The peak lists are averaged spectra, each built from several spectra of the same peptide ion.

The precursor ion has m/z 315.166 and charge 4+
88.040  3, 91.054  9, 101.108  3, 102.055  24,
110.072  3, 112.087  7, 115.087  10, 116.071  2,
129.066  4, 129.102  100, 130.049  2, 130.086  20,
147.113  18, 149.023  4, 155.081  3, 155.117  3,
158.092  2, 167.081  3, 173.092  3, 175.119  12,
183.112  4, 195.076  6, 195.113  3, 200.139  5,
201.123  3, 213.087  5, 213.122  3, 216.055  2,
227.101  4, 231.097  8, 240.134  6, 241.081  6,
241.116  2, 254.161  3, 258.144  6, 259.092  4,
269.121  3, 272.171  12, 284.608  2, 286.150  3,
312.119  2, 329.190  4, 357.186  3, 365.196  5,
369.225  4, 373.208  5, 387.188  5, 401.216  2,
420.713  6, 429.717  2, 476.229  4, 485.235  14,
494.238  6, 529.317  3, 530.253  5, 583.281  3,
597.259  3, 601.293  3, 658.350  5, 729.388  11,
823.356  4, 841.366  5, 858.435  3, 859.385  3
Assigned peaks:
147.113 y1 +K
373.208 y3 +PE
529.317 y4 +R
658.350 y5 +E
729.388 y6 +A
365.196 y6++
858.435 y7 +E
429.717 y7++
494.238 y8++ +E
129.102 y1-H2O
130.086 y1-NH3
258.144 y2-H2O
420.713 y7-H2O++
485.235 y8-H2O++
583.281 b6-NH3
115.087 a2
357.186 int AER
387.188 int KEE
101.108 Imm-K
102.055 Imm-E
112.087 Imm-R-NH3
Leading candidate: AAKEEAERPEK
Confidence in the match: confident
Mods: none; Chemical formula: C52H88N16O20; Monoisotopic mass: 1256.6361 Da; Cleavages seen: 7 of 10; Taxon: Mus musculus

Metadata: Species: Mus musculus. Fragmentation = HCD.